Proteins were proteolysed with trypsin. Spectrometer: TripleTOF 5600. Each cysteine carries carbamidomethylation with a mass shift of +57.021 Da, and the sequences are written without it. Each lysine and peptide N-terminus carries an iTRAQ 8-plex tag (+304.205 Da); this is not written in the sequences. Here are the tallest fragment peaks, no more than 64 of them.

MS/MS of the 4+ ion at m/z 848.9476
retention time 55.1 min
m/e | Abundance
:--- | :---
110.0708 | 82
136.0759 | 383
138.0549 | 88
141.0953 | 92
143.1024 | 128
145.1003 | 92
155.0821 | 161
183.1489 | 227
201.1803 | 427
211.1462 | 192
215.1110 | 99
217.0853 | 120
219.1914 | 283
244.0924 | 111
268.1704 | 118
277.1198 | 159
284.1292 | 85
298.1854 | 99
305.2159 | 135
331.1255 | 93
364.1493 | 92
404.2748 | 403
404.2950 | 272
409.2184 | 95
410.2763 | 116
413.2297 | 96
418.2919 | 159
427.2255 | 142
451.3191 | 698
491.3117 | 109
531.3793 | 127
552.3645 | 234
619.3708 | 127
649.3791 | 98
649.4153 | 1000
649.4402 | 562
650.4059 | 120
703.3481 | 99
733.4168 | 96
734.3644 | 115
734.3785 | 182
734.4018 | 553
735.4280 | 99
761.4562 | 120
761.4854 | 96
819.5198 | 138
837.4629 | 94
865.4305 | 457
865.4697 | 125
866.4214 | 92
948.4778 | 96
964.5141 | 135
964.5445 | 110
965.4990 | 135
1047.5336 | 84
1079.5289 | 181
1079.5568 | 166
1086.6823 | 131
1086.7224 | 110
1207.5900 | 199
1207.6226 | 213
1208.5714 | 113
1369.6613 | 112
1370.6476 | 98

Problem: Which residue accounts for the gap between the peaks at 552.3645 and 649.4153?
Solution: The gap comes to 97.0508. The residue that fits is proline (P), residue mass 97.0528.

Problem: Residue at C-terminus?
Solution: Residue: lysine (K).

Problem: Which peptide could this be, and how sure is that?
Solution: VSQDMVDQYFSPLSEFEPGLGLPTK (confident)

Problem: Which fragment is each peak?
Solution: 451.3191 [y1 +K], 552.3645 [y2 +T], 649.4153 [y3 +P], 819.5198 [y5 +GL], 1086.6823 [y8 +PGL], 404.2748 [b1 +V], 491.3117 [b2 +S], 619.3708 [b3 +Q], 734.4018 [b4 +D], 865.4305 [b5 +M], 964.5141 [b6 +V], 1079.5289 [b7 +D], 1207.5900 [b8 +Q], 1370.6476 [b9 +Y], 268.1704 [y2-NH3^2], 837.4629 [y13-H2O^2], 155.0821 [internal-PG], 244.0924 [internal-QD], 277.1198 [internal-EF], 331.1255 [internal-SQD], 364.1493 [internal-SEF], 136.0759 [imm Y]

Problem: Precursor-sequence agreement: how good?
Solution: The calculated m/z equals 848.9441; accordingly, the error equals +4.2 ppm.